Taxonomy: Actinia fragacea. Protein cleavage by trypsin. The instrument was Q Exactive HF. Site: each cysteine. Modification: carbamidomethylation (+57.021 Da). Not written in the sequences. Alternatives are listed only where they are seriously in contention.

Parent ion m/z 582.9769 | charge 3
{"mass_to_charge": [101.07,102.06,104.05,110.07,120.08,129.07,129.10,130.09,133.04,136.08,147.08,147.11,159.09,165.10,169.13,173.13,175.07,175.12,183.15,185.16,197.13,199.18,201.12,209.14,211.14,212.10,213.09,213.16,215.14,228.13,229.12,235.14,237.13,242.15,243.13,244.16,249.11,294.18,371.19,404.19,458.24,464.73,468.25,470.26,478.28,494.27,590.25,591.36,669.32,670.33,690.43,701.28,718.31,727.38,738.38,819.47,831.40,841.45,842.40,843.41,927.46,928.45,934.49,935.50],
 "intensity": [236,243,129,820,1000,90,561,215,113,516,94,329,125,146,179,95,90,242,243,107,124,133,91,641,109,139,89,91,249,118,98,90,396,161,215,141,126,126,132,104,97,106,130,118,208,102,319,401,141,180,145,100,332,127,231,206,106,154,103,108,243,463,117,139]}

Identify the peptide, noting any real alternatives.
HVAGILVEPIQGEGGDR
Conf.: 0.99

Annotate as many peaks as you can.
* 101.07 = Imm-Q
* 102.06 = Imm-E
* 110.07 = Imm-H
* 175.12 = y1
* 209.14 = a2
* 228.13 = VAG internal
* 237.13 = b2
* 242.15 = AGI internal
* 404.19 = y4
* 464.73 = y9++
* 478.28 = b5
* 590.25 = y6
* 591.36 = b6
* 690.43 = b7
* 701.28 = y7-NH3
* 718.31 = y7
* 819.47 = b8
* 831.40 = y8
* 928.45 = y9